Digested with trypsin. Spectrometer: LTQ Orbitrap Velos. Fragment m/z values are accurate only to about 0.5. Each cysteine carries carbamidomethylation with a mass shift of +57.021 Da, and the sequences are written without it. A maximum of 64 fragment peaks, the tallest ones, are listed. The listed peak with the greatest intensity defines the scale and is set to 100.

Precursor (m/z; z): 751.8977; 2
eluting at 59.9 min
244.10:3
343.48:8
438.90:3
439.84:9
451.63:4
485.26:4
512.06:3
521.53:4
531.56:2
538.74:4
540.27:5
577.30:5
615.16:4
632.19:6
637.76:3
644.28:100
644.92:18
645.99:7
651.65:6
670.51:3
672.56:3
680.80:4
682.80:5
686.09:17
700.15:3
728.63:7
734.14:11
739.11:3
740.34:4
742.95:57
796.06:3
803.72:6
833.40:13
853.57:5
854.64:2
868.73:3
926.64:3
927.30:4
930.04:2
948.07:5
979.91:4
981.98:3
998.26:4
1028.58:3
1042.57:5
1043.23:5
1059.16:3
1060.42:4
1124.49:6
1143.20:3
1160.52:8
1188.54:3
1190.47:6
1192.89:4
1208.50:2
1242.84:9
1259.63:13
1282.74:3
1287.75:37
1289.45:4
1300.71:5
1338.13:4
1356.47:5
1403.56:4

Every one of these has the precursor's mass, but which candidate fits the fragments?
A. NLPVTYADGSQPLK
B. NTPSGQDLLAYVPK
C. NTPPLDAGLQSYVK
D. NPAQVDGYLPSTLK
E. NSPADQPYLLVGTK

B

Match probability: 0.99
Fragment ions: 244.10 [y2] | 343.48 [y3] | 577.30 [y5] | 644.28 [y12 2+] | 686.09 [y13-H2O 2+] | 700.15 [b7] | 742.95 [precursor-H2O 2+] | 926.64 [b9] | 1028.58 [y9-H2O] | 1160.52 [b11] | 1259.63 [b12] | 1287.75 [y12]